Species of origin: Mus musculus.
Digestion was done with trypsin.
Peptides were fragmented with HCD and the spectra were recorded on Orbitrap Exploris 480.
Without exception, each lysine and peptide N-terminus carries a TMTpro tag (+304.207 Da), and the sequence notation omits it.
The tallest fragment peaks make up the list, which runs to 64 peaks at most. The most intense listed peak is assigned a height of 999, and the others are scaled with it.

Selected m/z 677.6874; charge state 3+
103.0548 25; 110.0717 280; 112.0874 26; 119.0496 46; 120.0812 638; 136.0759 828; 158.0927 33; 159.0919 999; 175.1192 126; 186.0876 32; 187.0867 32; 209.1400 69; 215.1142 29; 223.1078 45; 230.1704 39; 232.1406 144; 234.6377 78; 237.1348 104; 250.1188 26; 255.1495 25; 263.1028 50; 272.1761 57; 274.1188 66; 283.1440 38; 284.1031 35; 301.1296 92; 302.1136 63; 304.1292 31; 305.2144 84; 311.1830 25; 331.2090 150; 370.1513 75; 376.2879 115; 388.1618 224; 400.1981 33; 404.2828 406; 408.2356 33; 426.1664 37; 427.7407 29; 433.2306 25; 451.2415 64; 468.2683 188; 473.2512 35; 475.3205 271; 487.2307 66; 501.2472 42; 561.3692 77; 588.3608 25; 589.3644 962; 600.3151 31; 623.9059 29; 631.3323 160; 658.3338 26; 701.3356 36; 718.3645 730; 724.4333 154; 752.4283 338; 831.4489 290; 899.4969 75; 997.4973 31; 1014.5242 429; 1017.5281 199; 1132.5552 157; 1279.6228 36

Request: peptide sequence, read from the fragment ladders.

The precursor sits at m/z 677.6874 with charge 3+, so the neutral mass is 2030.040 Da.

y ions: C-terminus first, starting mass water plus a proton (19.018):
y1 175.1192: +156.1014 = R
y2 232.1406: +57.0214 = G
y3 331.2090: +99.0684 = V
y4 468.2683: +137.0593 = H
y5 631.3323: +163.0640 = Y
y6 718.3645: +87.0322 = S
y7 831.4489: +113.0844 = L/I
y8 1017.5281: +186.0792 = W
y9 1132.5552: +115.0271 = D
y10 1279.6228: +147.0676 = F
Subtracting the last y ion from MH+: 751.42 = a gap (residues unknown)

The b ions, taken from the N-terminus, build up from a proton (1.007):
b1 404.2828: +403.2755 = V with the terminal +304.21
b2 475.3205: +71.0377 = A
b3 589.3644: +114.0439 = N
b4 752.4283: +163.0639 = Y
b5 899.4969: +147.0686 = F
b6 1014.5242: +115.0273 = D

Peptide matched to the spectrum: VANYFDWISYHVGR, computed mass 2030.033 Da. Telling L from I takes more than these masses.

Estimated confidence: 0.99
Identified fragments:
W immonium: 159.0919
b3: 589.3644
Y immonium: 136.0759
y6: 718.3645
F immonium: 120.0812
b6: 1014.5242
b1: 404.2828
b4: 752.4283
y7: 831.4489
H immonium: 110.0717
b2: 475.3205
int SYH: 388.1618
y8: 1017.5281
y4: 468.2683
y5: 631.3323
y9: 1132.5552
a4: 724.4333
y3: 331.2090
y2: 232.1406
y1: 175.1192
a1: 376.2879
int HV: 237.1348
int YH: 301.1296
intact tag: 305.2144
y4++: 234.6377
a3: 561.3692
int SYH-H2O: 370.1513
b5: 899.4969
int HV-CO: 209.1400
int SYHV: 487.2307
int DW-CO: 274.1188
y4-NH3: 451.2415
int DW: 302.1136
int FD: 263.1028
int ISYH: 501.2472
int YFD: 426.1664
y6-NH3: 701.3356
y10: 1279.6228
int YHV: 400.1981
y1-NH3: 158.0927
int AN: 186.0876
b6-NH3: 997.4973
y2-NH3: 215.1142
R-NH3 immonium: 112.0874